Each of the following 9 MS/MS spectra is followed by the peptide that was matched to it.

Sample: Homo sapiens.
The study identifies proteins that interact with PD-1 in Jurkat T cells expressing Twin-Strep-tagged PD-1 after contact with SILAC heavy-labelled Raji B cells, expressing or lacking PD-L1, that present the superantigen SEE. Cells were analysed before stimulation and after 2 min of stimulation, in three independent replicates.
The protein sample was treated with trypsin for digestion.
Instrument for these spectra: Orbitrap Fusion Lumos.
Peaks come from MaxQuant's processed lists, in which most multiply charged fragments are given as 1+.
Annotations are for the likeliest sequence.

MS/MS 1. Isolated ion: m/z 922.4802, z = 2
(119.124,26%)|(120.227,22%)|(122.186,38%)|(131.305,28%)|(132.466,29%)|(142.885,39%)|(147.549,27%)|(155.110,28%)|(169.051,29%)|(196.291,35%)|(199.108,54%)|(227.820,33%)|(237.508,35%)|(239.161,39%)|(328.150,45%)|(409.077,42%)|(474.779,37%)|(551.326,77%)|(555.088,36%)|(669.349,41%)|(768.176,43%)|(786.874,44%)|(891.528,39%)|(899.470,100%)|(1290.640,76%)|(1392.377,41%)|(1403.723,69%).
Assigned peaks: 551.326 [y5], 899.470 [y8], 1290.640 [y11], 1403.723 [y12], 199.108 [b2], 328.150 [b3], 669.349 [b6]
Peptide matches:
  TPEIIDLYSNFPIGEK(+8.01) (90%)

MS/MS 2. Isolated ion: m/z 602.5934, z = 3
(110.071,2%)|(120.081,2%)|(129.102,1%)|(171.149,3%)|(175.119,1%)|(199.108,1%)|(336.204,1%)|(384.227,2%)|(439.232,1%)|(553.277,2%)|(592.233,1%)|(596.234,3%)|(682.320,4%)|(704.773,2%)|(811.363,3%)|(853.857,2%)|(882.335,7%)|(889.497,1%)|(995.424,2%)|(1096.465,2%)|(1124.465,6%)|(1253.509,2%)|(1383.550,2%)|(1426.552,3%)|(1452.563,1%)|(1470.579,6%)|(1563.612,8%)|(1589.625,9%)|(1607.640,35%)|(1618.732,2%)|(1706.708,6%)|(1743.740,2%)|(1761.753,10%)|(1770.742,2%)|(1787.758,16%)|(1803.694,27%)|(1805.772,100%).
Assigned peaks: 175.119 [y1], 439.232 [y3], 553.277 [y4], 682.320 [y5], 811.363 [y6], 1383.550 [y10], 1470.579 [y11], 1607.640 [y12], 1706.708 [y13], 853.857 [y13^2], 336.204 [b3], 882.335 [b7], 995.424 [b8], 1124.465 [b9], 1253.509 [b10], 1452.563 [y11-18], 1589.625 [y12-18], 171.149 [a2], 1096.465 [a9], 1805.772 [prec], 110.071 [immonium H]
Peptide matches:
  VVHSYEELEENYTR plus a calcium ion in place of two protons (+37.947 Da), site not determined (90%)

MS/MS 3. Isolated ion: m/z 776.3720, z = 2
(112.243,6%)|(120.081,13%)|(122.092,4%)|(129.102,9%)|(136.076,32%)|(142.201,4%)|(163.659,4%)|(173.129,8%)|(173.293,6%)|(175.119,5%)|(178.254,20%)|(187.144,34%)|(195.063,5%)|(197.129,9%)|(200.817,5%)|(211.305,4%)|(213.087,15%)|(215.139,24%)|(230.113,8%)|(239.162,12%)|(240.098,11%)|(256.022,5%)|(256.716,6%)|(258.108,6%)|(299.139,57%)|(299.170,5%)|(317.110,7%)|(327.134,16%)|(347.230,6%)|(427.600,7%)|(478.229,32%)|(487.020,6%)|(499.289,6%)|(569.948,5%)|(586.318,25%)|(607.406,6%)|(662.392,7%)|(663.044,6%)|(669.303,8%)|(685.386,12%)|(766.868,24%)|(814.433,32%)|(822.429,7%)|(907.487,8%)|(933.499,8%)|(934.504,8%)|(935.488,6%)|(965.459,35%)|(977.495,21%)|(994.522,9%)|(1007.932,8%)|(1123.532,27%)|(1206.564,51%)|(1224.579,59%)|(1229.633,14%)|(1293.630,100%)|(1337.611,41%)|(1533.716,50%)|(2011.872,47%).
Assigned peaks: 499.289 [y5], 586.318 [y6], 685.386 [y7], 814.433 [y8], 977.495 [y9], 1206.564 [y11], 1337.611 [y12], 669.303 [y12^2], 215.139 [b2], 197.129 [b2-18], 187.144 [a2], 136.076 [immonium Y]
Peptide matches:
  TLMDNYEVSGGTVR(+10.01) (99%)

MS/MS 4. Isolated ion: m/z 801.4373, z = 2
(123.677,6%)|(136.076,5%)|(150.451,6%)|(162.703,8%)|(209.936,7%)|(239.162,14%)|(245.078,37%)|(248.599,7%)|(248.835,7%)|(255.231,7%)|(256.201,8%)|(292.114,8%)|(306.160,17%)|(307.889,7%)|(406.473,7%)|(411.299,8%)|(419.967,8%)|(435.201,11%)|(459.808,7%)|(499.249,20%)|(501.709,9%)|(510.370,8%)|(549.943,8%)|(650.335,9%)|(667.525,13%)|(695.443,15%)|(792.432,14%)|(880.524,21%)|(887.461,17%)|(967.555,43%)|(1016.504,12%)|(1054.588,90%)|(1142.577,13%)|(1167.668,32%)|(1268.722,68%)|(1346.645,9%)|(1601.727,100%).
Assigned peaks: 411.299 [y3], 510.370 [y4], 695.443 [y6], 880.524 [y8], 967.555 [y9], 1054.588 [y10], 1167.668 [y11], 1268.722 [y12], 435.201 [b3], 306.160 [a2], 792.432 [prec-18^2]
Peptide matches:
  WFTLSSGQGQVLLR(+10.01) (99%)

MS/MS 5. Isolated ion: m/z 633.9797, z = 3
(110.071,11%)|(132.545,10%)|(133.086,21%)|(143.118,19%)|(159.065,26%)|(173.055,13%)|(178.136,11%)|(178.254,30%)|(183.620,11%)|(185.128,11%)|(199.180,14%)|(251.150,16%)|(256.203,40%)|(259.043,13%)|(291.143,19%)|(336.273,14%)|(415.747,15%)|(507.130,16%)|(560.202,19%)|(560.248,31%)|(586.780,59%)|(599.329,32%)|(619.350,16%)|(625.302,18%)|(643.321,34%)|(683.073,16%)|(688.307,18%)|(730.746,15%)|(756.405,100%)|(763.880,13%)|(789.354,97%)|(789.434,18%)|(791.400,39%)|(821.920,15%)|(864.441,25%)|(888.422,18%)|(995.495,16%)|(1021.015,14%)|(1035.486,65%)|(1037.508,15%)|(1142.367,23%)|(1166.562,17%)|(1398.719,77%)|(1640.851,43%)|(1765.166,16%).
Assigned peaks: 185.128 [y1], 560.248 [y4], 688.307 [y5], 789.354 [y6], 888.422 [y7], 1035.486 [y8], 586.780 [y9^2], 643.321 [y10^2], 1398.719 [y11], 756.405 [y12^2], 1640.851 [y13], 864.441 [y14^2], 173.055 [b2], 251.150 [internal LH], 110.071 [immonium H]
Peptide matches:
  DGSELILHFVTQC(+57.02)NTR(+10.01) (99%)

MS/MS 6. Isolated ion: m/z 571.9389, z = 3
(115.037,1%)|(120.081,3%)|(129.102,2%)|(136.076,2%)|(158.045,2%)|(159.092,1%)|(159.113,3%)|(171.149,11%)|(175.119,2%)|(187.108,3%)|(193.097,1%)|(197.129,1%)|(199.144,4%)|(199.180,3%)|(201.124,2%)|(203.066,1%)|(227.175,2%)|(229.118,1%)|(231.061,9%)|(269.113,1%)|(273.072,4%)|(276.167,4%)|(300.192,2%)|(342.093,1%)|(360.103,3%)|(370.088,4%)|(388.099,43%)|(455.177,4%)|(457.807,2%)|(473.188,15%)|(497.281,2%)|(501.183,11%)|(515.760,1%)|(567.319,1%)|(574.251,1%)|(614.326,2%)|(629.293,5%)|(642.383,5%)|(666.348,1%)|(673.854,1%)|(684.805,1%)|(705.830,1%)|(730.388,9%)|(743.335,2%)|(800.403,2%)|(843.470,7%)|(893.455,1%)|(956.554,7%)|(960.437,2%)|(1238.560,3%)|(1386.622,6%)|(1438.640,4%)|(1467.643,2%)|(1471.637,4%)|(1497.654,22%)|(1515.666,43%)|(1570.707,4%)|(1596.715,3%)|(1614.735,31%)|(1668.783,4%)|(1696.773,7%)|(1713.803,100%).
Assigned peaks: 175.119 [y1], 276.167 [y2], 629.293 [y11^2], 1386.622 [y12], 1515.666 [y13], 1614.735 [y14], 199.144 [b2], 1238.560 [b11], 1438.640 [b13], 684.805 [y12-18^2], 1497.654 [y13-18], 1596.715 [y14-18], 171.149 [a2], 300.192 [a3], 1713.803 [prec], 120.081 [immonium F]
Peptide matches:
  VVEEAPSIFLDAETR, carrying a calcium ion in place of two protons (+37.947 Da) at an undetermined site (90%)

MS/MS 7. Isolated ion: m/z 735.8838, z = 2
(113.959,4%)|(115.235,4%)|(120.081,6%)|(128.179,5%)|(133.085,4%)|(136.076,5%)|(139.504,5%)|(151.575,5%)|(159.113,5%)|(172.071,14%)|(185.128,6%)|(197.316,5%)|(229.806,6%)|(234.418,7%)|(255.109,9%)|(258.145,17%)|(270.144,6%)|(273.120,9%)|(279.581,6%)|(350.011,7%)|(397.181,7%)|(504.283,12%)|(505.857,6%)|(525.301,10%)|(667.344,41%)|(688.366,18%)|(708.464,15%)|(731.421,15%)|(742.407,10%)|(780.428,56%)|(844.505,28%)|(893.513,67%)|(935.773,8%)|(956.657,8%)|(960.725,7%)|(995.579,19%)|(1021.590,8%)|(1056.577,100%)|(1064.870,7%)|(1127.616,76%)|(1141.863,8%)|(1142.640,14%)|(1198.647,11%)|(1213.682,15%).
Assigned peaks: 185.128 [y1], 504.283 [y4], 667.344 [y5], 780.428 [y6], 893.513 [y7], 1056.577 [y8], 1127.616 [y9], 1198.647 [y10], 172.071 [b2], 273.120 [b3], 255.109 [b3-18], 397.181 [b5-18], 120.081 [immonium F], 136.076 [immonium Y]
Peptide matches:
  GNTAAYLLYAFTR(+10.01) (99%)

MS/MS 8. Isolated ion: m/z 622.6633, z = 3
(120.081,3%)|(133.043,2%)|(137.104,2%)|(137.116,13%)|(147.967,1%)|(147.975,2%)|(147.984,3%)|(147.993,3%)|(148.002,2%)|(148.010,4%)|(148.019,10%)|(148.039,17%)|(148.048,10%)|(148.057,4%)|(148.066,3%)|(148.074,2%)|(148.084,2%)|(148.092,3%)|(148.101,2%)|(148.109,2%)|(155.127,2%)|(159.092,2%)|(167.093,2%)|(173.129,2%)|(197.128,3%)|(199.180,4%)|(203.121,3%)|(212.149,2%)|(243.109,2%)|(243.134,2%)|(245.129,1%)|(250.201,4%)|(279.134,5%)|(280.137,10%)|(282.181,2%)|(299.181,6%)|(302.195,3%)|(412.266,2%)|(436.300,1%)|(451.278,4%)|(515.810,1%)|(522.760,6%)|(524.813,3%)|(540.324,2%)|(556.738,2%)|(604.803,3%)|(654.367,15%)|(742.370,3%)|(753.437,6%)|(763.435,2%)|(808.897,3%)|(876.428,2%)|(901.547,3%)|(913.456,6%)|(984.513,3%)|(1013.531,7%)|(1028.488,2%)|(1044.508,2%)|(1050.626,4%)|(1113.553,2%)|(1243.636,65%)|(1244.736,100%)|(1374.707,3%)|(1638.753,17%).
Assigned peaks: 155.127 [y1], 212.149 [y2], 299.181 [y3], 412.266 [y4], 540.324 [y5], 654.367 [y6], 753.437 [y7], 1028.488 [y9], 808.897 [y15^2], 250.201 [b2], 1113.553 [b10], 137.116 [y1-18], 120.081 [immonium F], 133.043 [immonium C(cam)]
Peptide matches:
  LK(+8.01)PFLGSSDC(+57.02)VNQISGK(+8.01) (90%)

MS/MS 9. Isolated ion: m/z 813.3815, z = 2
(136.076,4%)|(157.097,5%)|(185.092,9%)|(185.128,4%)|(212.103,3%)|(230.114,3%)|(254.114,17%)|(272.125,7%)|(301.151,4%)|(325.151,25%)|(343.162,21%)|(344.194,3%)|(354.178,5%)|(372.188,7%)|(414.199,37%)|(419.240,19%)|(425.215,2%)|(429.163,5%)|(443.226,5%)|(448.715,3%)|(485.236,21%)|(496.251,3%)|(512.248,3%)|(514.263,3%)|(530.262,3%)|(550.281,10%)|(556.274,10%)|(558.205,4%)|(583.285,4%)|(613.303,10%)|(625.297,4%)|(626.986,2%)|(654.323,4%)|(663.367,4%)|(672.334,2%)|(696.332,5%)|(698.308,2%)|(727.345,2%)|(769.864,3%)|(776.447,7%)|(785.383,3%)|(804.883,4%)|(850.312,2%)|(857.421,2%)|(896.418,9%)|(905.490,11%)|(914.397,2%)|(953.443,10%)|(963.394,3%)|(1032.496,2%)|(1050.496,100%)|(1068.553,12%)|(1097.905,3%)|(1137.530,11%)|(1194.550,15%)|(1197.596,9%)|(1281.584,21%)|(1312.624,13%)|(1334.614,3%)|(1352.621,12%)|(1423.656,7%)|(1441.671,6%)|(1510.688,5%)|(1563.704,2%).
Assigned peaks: 185.128 [y1], 419.240 [y3], 550.281 [y4], 663.367 [y5], 776.447 [y6], 905.490 [y7], 1068.553 [y8], 1197.596 [y9], 1312.624 [y10], 1441.671 [y11], 769.864 [y12^2], 185.092 [b2], 429.163 [b4], 558.205 [b5], 850.312 [b7], 963.394 [b8], 1423.656 [y11-18], 157.097 [a2], 136.076 [immonium Y]
Peptide matches:
  SPEDEYELLMPHR(+10.01) (99%)